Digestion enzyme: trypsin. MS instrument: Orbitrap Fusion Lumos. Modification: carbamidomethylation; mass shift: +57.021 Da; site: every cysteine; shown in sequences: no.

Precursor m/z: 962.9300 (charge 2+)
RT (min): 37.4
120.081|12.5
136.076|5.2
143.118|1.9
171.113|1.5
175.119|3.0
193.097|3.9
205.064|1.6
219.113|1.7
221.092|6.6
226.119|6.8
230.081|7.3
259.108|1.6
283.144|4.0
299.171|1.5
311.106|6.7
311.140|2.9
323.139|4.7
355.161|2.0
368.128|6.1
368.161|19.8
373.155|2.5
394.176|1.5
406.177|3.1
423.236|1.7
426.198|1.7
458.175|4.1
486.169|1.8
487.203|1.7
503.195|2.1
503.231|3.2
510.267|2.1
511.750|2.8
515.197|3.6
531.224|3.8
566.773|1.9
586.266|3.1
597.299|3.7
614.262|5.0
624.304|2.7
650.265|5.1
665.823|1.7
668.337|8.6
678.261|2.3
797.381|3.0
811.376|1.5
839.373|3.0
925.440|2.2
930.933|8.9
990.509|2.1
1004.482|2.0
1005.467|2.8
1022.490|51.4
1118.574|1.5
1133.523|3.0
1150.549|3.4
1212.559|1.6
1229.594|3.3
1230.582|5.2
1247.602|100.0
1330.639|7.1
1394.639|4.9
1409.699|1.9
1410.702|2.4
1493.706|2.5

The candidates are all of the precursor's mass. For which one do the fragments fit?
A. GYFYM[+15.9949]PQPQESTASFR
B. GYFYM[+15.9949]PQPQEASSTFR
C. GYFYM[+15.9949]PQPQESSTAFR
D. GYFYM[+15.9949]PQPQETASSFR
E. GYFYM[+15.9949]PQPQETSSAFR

B

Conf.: 99%
Fragment ions: 120.08 Imm-F | 136.08 Imm-Y | 175.12 y1 | 193.10 a2 | 221.09 b2 | 226.12 int(PQ) | 283.14 int(YF-28) | 311.11 int(YM[+15.9949]) | 311.14 int(YF) | 355.16 int(PQE) | 368.16 b3 | 373.16 int(M[+15.9949]PQ) | 423.24 y3 | 426.20 int(PQEA) | 458.18 int(FYM[+15.9949]) | 503.23 y9-17^2 | 510.27 y4 | 511.75 y9^2 | 531.22 b4 | 566.77 y10-18^2 | 597.30 y5 | 614.26 b5-64 | 624.30 y11^2 | 650.27 a5 | 668.34 y6 | 678.26 b5 | 797.38 y7 | 839.37 b7-64 | 925.44 y8 | 930.93 parent-64^2 | 1004.48 y9-18 | 1005.47 y9-17 | 1022.49 y9 | 1133.52 y10-17 | 1150.55 y10 | 1229.59 y11-18 | 1230.58 y11-17 | 1247.60 y11 | 1330.64 y12-64 | 1394.64 y12 | 1493.71 y13-64
Probable co-eluting peptide: AVQSESGFQTTYTLTYK [z=2] - 171.11 b2 | 299.17 b3 | 990.51 y8 | 1118.57 y9 | 1409.70 y12